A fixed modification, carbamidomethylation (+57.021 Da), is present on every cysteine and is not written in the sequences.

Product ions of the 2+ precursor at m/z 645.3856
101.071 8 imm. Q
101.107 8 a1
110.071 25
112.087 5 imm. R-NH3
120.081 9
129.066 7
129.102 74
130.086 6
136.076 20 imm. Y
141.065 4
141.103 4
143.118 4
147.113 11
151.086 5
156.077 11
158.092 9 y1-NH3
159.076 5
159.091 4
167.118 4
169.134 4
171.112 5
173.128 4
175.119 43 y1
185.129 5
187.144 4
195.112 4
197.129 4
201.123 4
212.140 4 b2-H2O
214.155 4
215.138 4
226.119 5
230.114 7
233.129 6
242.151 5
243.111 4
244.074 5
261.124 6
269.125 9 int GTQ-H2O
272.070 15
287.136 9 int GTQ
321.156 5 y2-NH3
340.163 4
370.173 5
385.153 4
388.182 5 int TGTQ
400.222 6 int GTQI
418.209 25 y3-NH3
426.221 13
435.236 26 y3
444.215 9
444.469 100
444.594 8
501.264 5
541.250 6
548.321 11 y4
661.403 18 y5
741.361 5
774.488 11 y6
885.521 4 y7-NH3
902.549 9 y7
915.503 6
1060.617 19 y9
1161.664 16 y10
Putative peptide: KTGTQIIIPYR
Conf.: very high
Modifications: none
Monoisotopic mass: 1288.7503 Da
Error: +4.9 ppm
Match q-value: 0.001
Source protein: NADH dehydrogenase [ubiquinone] 1 alpha subcomplex subunit 9, mitochondrial (CLF_106805, H2KRP2)
Taxon: Clonorchis sinensis
Order not shown by the fragments: G3-T4, P9-Y10

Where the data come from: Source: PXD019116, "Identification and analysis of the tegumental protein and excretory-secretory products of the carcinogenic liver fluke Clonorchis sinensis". The study's record names Rattus norvegicus and Clonorchis sinensis. The sample: time: adult stage. Proteins were proteolysed with trypsin. Measured on LTQ Orbitrap Elite.